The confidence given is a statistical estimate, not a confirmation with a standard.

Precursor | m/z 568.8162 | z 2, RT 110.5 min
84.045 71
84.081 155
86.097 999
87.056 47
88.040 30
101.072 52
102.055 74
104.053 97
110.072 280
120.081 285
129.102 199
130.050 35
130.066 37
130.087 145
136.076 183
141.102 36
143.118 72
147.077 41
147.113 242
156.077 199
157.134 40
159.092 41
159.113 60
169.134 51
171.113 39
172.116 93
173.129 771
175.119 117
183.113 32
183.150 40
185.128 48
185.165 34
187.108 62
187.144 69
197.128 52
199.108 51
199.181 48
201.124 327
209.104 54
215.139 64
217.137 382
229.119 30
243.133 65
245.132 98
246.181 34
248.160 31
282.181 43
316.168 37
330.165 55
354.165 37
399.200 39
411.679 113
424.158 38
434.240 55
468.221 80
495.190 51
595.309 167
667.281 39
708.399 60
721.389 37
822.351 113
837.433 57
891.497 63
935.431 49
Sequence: VSLELPWHR [99%]
Formula: C53H81N15O13 | Calculated monoisotopic mass: 1135.6138 Da | Intensity explained: 29% | Bond coverage: 5 of 8 | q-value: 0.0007 | From protein: TEP1-F (tep-1, Q7YTU0) | Location: 280-288
What each peak is:
175.119,y1
595.309,y4
708.399,y5
837.433,y6
187.108,b2
282.181,b3-18
159.113,a2
330.165,int. SLE
84.045,immonium E-18
86.097,immonium L/I
102.055,immonium E
110.072,immonium H
159.092,immonium W

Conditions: Species in the dataset: Caenorhabditis elegans and Homo sapiens. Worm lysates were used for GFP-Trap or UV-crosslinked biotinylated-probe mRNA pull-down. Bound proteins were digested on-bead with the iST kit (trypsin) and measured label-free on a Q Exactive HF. The peptides result from digestion with trypsin. Instrument = Q Exactive HF; fragmentation = HCD.